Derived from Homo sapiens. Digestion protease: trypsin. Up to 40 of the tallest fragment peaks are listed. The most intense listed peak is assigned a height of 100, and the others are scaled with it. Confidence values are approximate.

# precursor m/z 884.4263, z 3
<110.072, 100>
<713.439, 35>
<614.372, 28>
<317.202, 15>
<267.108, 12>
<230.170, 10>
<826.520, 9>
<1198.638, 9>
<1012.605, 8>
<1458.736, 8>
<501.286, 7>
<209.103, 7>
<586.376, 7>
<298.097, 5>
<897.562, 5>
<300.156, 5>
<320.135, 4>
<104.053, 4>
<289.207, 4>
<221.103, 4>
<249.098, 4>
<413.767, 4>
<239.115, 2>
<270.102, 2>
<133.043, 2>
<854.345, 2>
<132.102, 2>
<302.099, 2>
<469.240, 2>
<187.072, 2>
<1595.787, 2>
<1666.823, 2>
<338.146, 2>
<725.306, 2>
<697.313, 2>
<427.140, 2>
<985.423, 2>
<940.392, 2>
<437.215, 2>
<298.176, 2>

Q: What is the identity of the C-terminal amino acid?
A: Residue: leucine or isoleucine (L/I).

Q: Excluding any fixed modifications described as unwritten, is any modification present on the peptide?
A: Yes, list a TMT 6/10/11-plex tag on the N-terminus and carbamidomethylation on C18.

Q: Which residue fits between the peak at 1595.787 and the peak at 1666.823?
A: Taking the difference yields 71.036, in agreement with alanine (A), residue mass 71.037.

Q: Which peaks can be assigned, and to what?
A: imm H = 110.072; b5 = 713.439; b4 = 614.372; b1 = 317.202; internal EH = 267.108; intact tag = 230.170; b6 = 826.520; b10 = 1198.638; b12 = 1458.736; b3 = 501.286; internal HA = 209.103; a4 = 586.376; internal C[+57.0215]H = 298.097; b7 = 897.562; internal LAD = 300.156; internal EHA-18 = 320.135; imm M = 104.053; a1 = 289.207; internal EH-18 = 249.098; internal EH-28 = 239.115; internal C[+57.0215]H-28 = 270.102; imm C(cam) = 133.043; y1 = 132.102; internal DAD = 302.099; y4 = 469.240; internal AD = 187.072; b13 = 1595.787; b14 = 1666.823; internal EHA = 338.146; internal C[+57.0215]HE = 427.140; y8 = 985.423; internal EHAV = 437.215; internal PSI = 298.176

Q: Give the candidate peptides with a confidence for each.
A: [+229.1629]-SPSIVLADADMEHAVEQC[+57.0215]HEAL 99%

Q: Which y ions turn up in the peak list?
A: y1, y4 and y8.

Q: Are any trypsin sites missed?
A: Missed cleavages: none.

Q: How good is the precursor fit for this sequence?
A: The m/z should be 884.4263 in theory, so the error is 0.0 ppm.

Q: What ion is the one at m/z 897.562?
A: It is b7 at m/z 897.562: the first 7 residues (SPSIVLA), charge 1+.